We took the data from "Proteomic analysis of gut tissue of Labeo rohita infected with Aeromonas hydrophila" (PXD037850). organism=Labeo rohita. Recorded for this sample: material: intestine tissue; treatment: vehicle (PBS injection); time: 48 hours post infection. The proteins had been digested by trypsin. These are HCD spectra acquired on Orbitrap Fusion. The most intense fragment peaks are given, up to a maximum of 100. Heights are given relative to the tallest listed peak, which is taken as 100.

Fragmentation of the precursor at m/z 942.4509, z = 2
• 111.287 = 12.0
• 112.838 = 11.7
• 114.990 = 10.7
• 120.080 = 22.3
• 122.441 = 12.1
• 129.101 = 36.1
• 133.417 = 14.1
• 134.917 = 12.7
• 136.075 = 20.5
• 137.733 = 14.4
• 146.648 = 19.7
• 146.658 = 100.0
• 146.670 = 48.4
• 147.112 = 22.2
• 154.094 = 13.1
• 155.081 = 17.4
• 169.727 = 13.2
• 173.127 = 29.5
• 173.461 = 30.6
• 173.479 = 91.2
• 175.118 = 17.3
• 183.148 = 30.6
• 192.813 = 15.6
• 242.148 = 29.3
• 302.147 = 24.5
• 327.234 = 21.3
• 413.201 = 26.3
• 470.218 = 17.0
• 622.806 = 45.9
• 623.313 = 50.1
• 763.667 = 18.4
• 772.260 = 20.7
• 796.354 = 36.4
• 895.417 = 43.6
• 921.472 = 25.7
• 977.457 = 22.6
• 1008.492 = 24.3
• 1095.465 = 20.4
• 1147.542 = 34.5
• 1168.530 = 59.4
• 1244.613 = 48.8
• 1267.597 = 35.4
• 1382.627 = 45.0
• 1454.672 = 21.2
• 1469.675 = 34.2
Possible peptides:
#1 FGPLSDVC(+57.02)IVYDQQSR (prob. 0.99)
Mods: carbamidomethylation on C8
Formula: C82H126N22O27S
Calculated mass: 1882.8883 Da
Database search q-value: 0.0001
Measured neutral mass: 1882.887 Da
Peaks accounted for: y9 1168.530, y11 1382.627, y7 895.417, y6 796.354, y10 1267.597, y12 1469.675, internal PLSD 413.201, b3 302.147, y8 1008.492, imm. F 120.080, imm. Y 136.075, y1 175.118